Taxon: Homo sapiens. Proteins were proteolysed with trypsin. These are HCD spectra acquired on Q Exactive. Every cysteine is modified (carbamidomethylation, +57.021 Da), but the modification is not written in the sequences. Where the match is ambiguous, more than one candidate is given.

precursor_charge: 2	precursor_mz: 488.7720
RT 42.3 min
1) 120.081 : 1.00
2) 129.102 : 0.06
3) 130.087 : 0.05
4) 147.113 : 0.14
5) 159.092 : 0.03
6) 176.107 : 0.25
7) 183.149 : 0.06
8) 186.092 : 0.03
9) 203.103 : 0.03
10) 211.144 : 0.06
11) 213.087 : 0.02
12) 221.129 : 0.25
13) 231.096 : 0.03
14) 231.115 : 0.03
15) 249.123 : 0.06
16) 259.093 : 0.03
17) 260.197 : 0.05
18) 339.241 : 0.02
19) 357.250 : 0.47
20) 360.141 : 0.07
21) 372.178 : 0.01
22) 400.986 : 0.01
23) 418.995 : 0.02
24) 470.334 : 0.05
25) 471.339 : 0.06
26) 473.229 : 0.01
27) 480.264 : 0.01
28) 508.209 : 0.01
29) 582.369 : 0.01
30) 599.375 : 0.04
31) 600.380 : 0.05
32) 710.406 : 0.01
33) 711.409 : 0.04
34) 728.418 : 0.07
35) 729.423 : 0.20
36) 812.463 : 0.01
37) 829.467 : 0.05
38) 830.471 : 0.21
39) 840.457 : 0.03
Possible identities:
* FTEEIPLK (99%)
Mods: none | Molecular formula: C46H73N9O14 | Monoisotopic mass: 975.5277 Da | Precursor mass error: +1.8 ppm | Share of listed intensity explained: 73% | Bond coverage: 7 of 7 | From protein: Insulin-like growth factor 2 mRNA-binding protein 3 (IGF2BP3, O00425) | Residues: 273-280 | Taxon: Homo sapiens | Observed mass: 975.529 Da | Order taken from the database: none
Interpreted peaks: 120.081: imm F, 357.250: y3, 221.129: a2, 147.113: y1, 728.418: y6, 360.141: int TEE, 249.123: b2, 211.144: int IP, 129.102: y1-18, 183.149: int IP-28, 260.197: y2, 130.087: y1-17, 470.334: y4, 829.467: y7, 599.375: y5, 259.093: int EE, 231.115: b2-18, 231.096: int TE, 203.103: int TE-28, 213.087: int TE-18, 339.241: y3-18, 372.178: int EEI, 710.406: y6-18